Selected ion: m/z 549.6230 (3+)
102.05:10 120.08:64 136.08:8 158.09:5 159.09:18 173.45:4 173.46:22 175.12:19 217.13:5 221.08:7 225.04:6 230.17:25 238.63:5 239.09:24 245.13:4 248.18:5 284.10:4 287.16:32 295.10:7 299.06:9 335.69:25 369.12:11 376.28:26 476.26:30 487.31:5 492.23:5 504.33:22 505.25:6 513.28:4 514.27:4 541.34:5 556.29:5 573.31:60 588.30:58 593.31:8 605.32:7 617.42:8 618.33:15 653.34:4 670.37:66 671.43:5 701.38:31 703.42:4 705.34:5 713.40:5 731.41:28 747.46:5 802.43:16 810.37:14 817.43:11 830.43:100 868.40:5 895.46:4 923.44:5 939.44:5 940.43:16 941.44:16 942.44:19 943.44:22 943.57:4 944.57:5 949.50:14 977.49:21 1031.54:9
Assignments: imm. E at 102.05, imm. F at 120.08, y1-NH3 at 158.09, imm. W at 159.09, y1 at 175.12, internal FP-CO at 217.13, cleaved tag at 230.17, y4^2 at 238.63, internal FP at 245.13, y5^2 at 287.16, y6^2 at 335.69, y4 at 476.26, y5-NH3 at 556.29, y5 at 573.31, b3 at 588.30, y6-NH3 at 653.34, y6 at 670.37, b4 at 701.38, a5 at 802.43, y7 at 817.43, b5 at 830.43, a6 at 949.50, b6 at 977.49
Top candidate: [+229.1629]-WGDIEFPPPFGR
Chance of being right: 0.99
Lower-ranked matches: none close
Share of listed intensity explained: 61%
Cleavages seen: 7 of 11
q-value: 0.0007
Protein's organism: Homo sapiens

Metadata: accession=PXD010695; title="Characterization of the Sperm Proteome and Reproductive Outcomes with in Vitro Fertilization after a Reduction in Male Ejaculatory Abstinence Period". Sample organism: Homo sapiens. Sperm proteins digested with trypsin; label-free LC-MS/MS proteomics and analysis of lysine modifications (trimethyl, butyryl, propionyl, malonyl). Experimental condition: material: sperm from semen; clinical group: normal. Digestion enzyme: trypsin. The fragmentation method was HCD, and the measurements were made on Orbitrap Fusion.